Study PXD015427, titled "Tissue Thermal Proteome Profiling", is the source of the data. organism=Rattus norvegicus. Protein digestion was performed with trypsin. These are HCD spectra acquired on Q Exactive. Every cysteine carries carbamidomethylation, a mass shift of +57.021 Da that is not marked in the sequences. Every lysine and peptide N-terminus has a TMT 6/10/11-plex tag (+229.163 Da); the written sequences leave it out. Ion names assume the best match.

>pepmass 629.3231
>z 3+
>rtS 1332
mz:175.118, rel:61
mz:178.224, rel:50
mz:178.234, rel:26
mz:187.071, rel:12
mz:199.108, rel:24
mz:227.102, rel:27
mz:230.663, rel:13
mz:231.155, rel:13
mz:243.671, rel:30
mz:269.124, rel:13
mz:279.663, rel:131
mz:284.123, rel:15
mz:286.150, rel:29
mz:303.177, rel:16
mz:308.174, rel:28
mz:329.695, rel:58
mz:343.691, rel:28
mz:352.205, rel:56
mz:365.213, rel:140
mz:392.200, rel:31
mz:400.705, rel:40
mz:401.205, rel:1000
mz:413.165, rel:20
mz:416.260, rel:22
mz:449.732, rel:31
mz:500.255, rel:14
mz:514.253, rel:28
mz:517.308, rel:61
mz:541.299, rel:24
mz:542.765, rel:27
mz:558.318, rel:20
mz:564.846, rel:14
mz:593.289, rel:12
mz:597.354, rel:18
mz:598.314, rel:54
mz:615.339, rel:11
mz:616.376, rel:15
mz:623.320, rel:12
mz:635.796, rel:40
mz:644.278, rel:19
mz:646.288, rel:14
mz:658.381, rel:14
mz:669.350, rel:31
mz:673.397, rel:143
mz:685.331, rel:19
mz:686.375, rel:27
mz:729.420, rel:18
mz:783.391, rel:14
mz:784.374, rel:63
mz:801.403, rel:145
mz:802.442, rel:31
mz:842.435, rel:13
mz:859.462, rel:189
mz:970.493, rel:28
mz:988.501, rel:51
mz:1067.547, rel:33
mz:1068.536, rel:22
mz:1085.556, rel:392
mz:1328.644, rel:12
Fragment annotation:
175.118 y1 +R
303.177 y2 +Q
416.260 y3 +L
517.308 y4 +T
616.376 y5 +V
673.397 y6 +G
802.442 y7 +E
859.462 y8 +G
988.501 y9 +E
1085.556 y10 +P
1328.644 y13 +GAD
558.318 b3 +RGD
279.663 b3 2+
615.339 b4 +G
308.174 b4 2+
686.375 b5 +A
343.691 b5 2+
801.403 b6 +D
401.205 b6 2+
449.732 b7 2+ +P
514.253 b8 2+ +E
542.765 b9 2+ +G
635.796 b11 2+ +EG
685.331 b12 2+ +V
286.150 y2-NH3
842.435 y8-NH3
970.493 y9-H2O
1067.547 y10-H2O
1068.536 y10-NH3
598.314 b4-NH3
669.350 b5-NH3
783.391 b6-H2O
784.374 b6-NH3
392.200 b6-H2O 2+
658.381 a5
623.320 precursor-H2O 3+
187.071 int. AD
199.108 int. PE-CO
227.102 int. PE
284.123 int. ADP
413.165 int. ADPE
Peptide call: RGDGADPEGEGVTLQR - confident
PTMs: only the fixed ones; Molecular formula: C74[13C]4H129N24[15N]O29; Explained intensity: 84%; From protein: Large neutral amino acids transporter small subunit 1 (Slc7a5, Q63016); Location: 34-49; Organism: Rattus norvegicus